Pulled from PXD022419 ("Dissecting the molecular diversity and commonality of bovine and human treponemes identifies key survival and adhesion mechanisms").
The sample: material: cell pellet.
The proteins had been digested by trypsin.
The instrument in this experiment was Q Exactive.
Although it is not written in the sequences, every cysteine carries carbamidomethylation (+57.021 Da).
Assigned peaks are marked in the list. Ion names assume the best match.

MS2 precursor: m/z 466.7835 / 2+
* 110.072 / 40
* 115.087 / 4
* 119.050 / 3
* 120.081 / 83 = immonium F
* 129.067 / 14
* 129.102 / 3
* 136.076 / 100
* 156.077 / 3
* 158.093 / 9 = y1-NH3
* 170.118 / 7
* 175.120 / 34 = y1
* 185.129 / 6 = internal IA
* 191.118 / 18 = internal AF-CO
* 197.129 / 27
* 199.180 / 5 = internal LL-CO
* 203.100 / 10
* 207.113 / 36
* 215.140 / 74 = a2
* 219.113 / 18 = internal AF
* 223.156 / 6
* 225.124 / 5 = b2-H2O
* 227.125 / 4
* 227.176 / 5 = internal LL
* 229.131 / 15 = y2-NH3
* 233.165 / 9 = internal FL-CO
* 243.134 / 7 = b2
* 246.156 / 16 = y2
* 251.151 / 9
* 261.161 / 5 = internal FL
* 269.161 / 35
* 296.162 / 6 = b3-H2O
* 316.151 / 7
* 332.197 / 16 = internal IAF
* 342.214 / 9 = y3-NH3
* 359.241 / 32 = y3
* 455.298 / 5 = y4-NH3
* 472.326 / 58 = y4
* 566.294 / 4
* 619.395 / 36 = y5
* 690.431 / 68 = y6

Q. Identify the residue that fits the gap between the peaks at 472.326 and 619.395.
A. The spacing comes out at 147.069. That corresponds to phenylalanine (F), residue mass 147.068.

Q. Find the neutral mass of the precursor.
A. It comes to 931.552 Da, via (m/z − 1.00728) × 2.

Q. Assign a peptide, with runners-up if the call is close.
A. EIAFLLAR, probability 99%

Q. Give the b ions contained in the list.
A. b2.

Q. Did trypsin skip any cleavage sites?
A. There are none.

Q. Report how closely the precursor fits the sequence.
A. Expected m/z 466.7818; deviation +3.6 ppm.

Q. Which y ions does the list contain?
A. y1, y2, y3, y4, y5 and y6.